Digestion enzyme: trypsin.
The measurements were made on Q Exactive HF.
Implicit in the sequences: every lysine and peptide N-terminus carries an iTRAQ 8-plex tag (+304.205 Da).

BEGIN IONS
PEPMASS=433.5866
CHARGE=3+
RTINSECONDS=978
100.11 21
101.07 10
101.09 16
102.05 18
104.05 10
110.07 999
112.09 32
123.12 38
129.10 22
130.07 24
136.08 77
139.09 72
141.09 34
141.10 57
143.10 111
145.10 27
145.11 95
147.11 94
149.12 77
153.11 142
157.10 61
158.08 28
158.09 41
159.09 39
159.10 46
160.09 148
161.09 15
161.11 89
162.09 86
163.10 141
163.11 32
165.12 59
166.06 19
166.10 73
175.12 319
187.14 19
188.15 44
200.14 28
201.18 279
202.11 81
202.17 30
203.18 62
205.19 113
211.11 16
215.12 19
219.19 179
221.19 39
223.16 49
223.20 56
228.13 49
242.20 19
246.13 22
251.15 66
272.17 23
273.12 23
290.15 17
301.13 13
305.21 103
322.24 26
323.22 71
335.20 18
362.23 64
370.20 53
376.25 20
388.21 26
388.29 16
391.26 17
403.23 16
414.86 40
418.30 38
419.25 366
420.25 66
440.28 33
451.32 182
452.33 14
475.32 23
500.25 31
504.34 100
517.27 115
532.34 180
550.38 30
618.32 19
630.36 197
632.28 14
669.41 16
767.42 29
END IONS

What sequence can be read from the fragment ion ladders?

A precursor at m/z 433.5866 with charge 3+ means a neutral mass of 1297.738 Da.

The y series goes from the C-terminus, and its starting value is water plus a proton (19.018):
y1 175.12: +156.10 = R
y2 290.15: +115.03 = D
y3 403.23: +113.08 = L/I
y4 517.27: +114.04 = N
y5 630.36: +113.09 = L/I
y6 767.42: +137.06 = H
Step from the final y ion to the whole peptide (MH+): 531.33 = a gap consistent with A + R, or L/I + N, or Q + V, after taking off the terminal +304.21

Reading from the N-terminal end, the b series starts at a proton (1.007):
b1 419.25: +418.24 = N with the terminal +304.21
b2 532.34: +113.09 = L/I
b3 669.41: +137.07 = H

So the match is NLHLNLDR, and its mass works out to 1297.741 Da. The mass differences alone cannot distinguish L from I.

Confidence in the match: 99%
Fragment annotation: 175.12 = y1 +R | 290.15 = y2 +D | 403.23 = y3 +L | 517.27 = y4 +N | 630.36 = y5 +L | 767.42 = y6 +H | 419.25 = b1 +N | 532.34 = b2 +L | 669.41 = b3 +H | 335.20 = b3++ | 158.09 = y1-NH3 | 273.12 = y2-NH3 | 500.25 = y4-NH3 | 391.26 = a1 | 504.34 = a2 | 110.07 = H immonium | 112.09 = R-NH3 immonium | 305.21 = cleaved tag